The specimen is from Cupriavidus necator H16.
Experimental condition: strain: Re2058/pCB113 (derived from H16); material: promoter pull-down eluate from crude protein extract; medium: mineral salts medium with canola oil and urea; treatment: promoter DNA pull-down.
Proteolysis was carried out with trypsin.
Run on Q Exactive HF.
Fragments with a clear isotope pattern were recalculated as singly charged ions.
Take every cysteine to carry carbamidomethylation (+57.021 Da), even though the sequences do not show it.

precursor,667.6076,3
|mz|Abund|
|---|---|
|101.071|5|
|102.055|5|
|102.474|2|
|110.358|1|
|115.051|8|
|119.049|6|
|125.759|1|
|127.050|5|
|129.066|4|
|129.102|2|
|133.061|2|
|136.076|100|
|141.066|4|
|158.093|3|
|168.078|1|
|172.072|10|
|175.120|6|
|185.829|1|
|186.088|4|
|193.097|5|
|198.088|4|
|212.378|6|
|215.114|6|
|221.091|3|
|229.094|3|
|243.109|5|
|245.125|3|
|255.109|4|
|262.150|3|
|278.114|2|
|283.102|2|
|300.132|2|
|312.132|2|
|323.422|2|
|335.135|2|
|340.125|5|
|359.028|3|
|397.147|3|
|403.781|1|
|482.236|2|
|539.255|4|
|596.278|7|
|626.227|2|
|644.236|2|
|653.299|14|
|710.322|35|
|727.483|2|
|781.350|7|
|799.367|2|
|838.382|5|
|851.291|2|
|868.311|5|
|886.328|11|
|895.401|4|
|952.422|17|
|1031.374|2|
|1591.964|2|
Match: QGGGGGGGDEGGYGGGAGGGGGYSR - confident
Modifications: none
Calculated mass: 1999.8005 Da
Bonds covered: 15 of 24
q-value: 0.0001
Protein match: Single-stranded DNA-binding protein (ssb, A0A367PKY3)
Position in protein: 112-136
Taxon: Cupriavidus necator
Residues the ladder does not order: Q1-G2, G5-G12, G22-Y23
Peak assignments: a1 (101.071), imm. E (102.055), internal GG (115.051), internal GA (129.066), imm. Y (136.076), a2 (158.093), b2-H2O (168.078), internal GGG (172.072), y1 (175.120), b2 (186.088), internal GY-CO (193.097), a3 (215.114), internal GY (221.091), internal GGGG (229.094), b3 (243.109), y2-NH3 (245.125), y2 (262.150), internal GGY (278.114), b4-NH3 (283.102), b4 (300.132), internal GGYG (335.135), b5-NH3 (340.125), b6-NH3 (397.147), y4 (482.236), y5 (539.255), y6 (596.278), y7 (653.299), y8 (710.322), y9 (781.350), y10 (838.382), b12-H2O (868.311), b12 (886.328), y11 (895.401), y12 (952.422), b13-H2O (1031.374)